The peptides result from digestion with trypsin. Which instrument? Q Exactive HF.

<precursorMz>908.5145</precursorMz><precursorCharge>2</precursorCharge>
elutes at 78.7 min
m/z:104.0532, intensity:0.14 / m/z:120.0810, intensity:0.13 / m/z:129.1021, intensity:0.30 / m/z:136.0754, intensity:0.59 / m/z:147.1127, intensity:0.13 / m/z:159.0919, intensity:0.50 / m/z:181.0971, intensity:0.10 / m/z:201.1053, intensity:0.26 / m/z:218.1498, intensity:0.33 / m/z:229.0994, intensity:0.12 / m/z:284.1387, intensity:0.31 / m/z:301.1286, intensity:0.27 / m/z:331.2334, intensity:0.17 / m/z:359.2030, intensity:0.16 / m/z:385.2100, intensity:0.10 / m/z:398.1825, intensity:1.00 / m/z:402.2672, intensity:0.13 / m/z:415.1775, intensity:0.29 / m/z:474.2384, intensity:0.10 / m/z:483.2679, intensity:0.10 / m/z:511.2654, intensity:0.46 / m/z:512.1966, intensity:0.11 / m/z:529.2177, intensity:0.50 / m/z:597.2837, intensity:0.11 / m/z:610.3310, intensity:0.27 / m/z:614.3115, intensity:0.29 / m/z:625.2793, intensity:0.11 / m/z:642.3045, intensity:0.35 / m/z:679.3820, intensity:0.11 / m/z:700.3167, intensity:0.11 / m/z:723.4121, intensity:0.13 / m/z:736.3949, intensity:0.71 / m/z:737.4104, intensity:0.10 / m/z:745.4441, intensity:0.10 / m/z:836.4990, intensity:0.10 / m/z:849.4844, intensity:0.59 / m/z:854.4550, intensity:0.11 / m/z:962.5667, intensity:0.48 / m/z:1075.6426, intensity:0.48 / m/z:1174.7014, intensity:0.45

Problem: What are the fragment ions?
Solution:
147.11	y1
218.15	y2
331.23	y3
402.27	y4
679.38	y7
736.39	y8
849.48	y9
962.57	y10
1075.64	y11
1174.70	y12
229.10	b2
415.18	b3
529.22	b4
642.30	b5
854.46	b7
129.10	y1-H2O
512.20	b4-NH3
625.28	b5-NH3
201.11	a2
614.31	a5
284.14	PW internal
301.13	WN internal
398.18	PWN internal
511.27	PWNI internal
610.33	PWNIV internal
723.41	PWNIVL internal
104.05	imm M
136.08	imm Y
159.09	imm W

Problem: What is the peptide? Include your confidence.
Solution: MPWNIVLLLGGGYALAK
Est. probability: 0.99
Not ruled out: none found

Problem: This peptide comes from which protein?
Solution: Solute carrier family 13 member 2 (SLC13A2, Q13183), residues 417 to 433.